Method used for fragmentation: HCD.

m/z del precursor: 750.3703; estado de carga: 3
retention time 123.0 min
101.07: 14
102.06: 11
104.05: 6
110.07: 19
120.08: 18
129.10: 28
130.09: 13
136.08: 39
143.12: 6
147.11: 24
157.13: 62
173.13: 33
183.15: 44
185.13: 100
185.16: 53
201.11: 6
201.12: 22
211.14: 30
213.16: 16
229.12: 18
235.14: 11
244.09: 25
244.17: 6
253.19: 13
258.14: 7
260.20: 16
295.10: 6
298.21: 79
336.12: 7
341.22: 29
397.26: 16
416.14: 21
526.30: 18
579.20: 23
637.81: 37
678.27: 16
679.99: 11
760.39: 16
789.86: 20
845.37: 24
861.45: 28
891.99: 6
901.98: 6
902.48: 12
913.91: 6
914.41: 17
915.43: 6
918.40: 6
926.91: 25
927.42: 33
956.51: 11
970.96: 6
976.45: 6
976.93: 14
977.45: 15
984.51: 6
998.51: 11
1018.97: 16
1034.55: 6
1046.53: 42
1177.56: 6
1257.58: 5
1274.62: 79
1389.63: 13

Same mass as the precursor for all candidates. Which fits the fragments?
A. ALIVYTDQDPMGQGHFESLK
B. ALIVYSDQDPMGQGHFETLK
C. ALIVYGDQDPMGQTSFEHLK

C, i.e. ALIVYGDQDPMGQTSFEHLK. Counting the matched b and y ions gives 8 for A, 7 for B and 16 for C.

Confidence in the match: almost certain
Assigned peaks:
| m/z | ion |
|---|---|
| 185.13 | b2 |
| 1274.62 | y11 |
| 298.21 | b3 |
| 157.13 | a2 |
| 185.16 | int IV-CO |
| 1046.53 | y9 |
| 136.08 | imm(Y) |
| 637.81 | y11^2+ |
| 927.42 | y16^2+ isotope |
| 861.45 | y7 |
| 129.10 | y1-H2O |
| 926.91 | y16^2+ |
| 244.09 | int DQ |
| 147.11 | y1 |
| 845.37 | y15^2+ |
| 416.14 | int GDQD |
| 110.07 | imm(H) |
| 120.08 | imm(F) |
| 526.30 | y4 |
| 213.16 | int IV |
| 397.26 | y3 |
| 260.20 | y2 |
| 760.39 | y6 |
| 101.07 | imm(Q) |
| 130.09 | y1-NH3 |
| 1389.63 | y12 |
| 102.06 | imm(E) |
| 336.12 | int YGD |
| 976.45 | y17^2+ |
| 1177.56 | y10 |
| 918.40 | y16-NH3^2+ |
| 104.05 | imm(M) |
| 1257.58 | y11-NH3 |